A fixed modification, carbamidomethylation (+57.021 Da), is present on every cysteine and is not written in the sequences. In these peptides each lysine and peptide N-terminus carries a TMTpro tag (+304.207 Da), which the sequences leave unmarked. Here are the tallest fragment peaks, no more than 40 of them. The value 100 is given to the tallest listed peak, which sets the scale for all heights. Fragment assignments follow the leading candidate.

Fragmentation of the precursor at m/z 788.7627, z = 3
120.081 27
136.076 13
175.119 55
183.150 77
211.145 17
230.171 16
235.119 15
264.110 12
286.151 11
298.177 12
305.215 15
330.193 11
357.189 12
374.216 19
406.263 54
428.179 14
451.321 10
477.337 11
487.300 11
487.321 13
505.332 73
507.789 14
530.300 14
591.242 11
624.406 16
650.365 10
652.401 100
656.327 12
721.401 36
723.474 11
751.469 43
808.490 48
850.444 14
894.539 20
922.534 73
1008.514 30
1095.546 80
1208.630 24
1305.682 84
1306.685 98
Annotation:
- y1+, 175.119
- y3+, 374.216
- y4+, 487.300
- y5+, 650.365
- y6+, 721.401
- y7+, 850.444
- y9+, 1008.514
- y10+, 1095.546
- y11+, 1208.630
- y12+, 1305.682
- b1+, 406.263
- b2+, 505.332
- b3+, 652.401
- b4+, 751.469
- b5+, 808.490
- b6+, 922.534
- b7++, 530.300
- y2-NH3+, 286.151
- y3-NH3+, 357.189
- b2-H2O+, 487.321
- a2+, 477.337
- a3+, 624.406
- a4+, 723.474
- a6+, 894.539
- internal PI-CO, 183.150
- internal PI, 211.145
- internal HP, 235.119
- internal PIS, 298.177
- imm F, 120.081
- imm Y, 136.076
- cleaved tag, 305.215
- y12+ 13C, 1306.685
Possible identities:
1) TVFVGNHPISGTEAYIAQR (99%)
Elemental formula: C100[13C]7H167N27[15N]2O31; Theoretical neutral mass: 2363.2558 Da; Precursor mass error: +4.4 ppm; Share of listed intensity explained: 92%; Backbone bonds with an ion: 16 of 18; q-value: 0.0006; Protein match: Phospholipid-transporting ATPase (Atp11c, D3ZFC5); Protein's organism: Rattus norvegicus; Residues whose order the peaks leave open: G11-T12, A17-Q18

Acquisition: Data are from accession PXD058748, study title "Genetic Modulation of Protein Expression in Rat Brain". The origin of the sample is Rattus norvegicus. Recorded for this sample: material: whole brain. Proteins were proteolysed with trypsin. Spectra were acquired by HCD fragmentation; the instrument was Orbitrap Fusion.